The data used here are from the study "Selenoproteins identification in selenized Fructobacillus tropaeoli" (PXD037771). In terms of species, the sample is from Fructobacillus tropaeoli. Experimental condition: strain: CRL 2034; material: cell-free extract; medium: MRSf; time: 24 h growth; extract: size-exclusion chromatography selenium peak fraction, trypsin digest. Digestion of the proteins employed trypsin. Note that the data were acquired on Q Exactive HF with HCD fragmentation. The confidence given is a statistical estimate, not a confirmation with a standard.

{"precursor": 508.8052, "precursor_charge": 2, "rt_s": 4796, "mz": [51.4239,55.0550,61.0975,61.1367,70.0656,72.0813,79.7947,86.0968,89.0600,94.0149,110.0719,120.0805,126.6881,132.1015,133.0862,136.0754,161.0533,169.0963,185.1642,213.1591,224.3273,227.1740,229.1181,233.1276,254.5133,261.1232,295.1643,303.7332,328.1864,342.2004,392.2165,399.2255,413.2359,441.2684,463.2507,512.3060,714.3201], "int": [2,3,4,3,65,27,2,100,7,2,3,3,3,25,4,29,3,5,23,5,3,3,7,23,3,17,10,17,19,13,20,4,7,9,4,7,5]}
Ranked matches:
#1 VIDLLAPYI (prob. 99%)
Mods: none
Monoisotopic mass: 1015.5954 Da
Error: +0.5 ppm
Bond coverage: 7 of 8
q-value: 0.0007
Specificity: one end was not made by the enzyme
Order not fixed by the main ion series: V1-I2
Peak annotations:
m/z 86.10: L/I immonium
m/z 70.07: P immonium
m/z 136.08: Y immonium
m/z 72.08: V immonium
m/z 132.10: y1
m/z 185.16: a2
m/z 233.13: internal PY-CO
m/z 392.22: y3
m/z 328.19: b3
m/z 261.12: internal PY
m/z 342.20: internal IDL
m/z 295.16: y2
m/z 441.27: b4
m/z 413.24: internal DLLA
m/z 229.12: internal ID
m/z 213.16: b2
m/z 169.10: internal AP
m/z 463.25: y4
m/z 227.17: internal LL